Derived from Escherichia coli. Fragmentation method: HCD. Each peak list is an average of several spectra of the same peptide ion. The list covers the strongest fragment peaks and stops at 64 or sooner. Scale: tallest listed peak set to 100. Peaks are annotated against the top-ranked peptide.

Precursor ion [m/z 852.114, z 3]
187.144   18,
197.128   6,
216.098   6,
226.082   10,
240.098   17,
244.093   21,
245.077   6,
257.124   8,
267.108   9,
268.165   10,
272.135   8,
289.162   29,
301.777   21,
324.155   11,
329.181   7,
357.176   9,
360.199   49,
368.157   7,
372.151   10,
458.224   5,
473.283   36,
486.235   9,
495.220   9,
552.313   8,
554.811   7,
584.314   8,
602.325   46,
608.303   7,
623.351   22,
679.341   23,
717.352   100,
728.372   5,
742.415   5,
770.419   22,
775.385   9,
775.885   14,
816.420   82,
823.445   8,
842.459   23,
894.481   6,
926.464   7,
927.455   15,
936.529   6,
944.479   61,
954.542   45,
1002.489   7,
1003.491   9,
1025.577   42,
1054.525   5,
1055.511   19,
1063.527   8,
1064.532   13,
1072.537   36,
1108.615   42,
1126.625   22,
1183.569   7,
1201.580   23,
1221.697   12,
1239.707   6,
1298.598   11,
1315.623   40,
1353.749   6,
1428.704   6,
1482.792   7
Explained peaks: {"a2+": 187.144, "b2-H2O+": 197.128, "internal NE-CO": 216.098, "internal NE-H2O": 226.082, "internal NE": 244.093, "internal DE": 245.077, "internal QQ": 257.124, "y2-NH3+": 272.135, "y2+": 289.162, "internal TLN": 329.181, "internal LNE": 357.176, "y3+": 360.199, "internal NEQ": 372.151, "internal TLNE": 458.224, "y4+": 473.283, "b5+": 552.313, "b11-H2O++": 554.811, "y5-H2O+": 584.314, "y5+": 602.325, "b6+": 623.351, "y6+": 717.352, "a7+": 742.415, "b7+": 770.419, "y7+": 816.420, "b8-H2O+": 823.445, "y8-H2O+": 926.464, "y8-NH3+": 927.455, "b9-H2O+": 936.529, "y8+": 944.479, "b9+": 954.542, "b10+": 1025.577, "y9-H2O+": 1054.525, "y9-NH3+": 1055.511, "y9+": 1072.537, "b11-H2O+": 1108.615, "b11+": 1126.625, "y10-H2O+": 1183.569, "y10+": 1201.580, "b12-H2O+": 1221.697, "b12+": 1239.707, "y11-NH3+": 1298.598, "y11+": 1315.623, "b13+": 1353.749, "y12+": 1428.704, "b14+": 1482.792}
Putative peptide: LTISHAFALATLNEQQVDELANR, 99%
Modifications: none
Calculated monoisotopic mass: 2553.3187 Da
Share of listed intensity explained: 81%
Bond coverage: 16 of 22
Protein match: Uncharacterized protein YahJ (yahJ, P77554)
Location: 304-326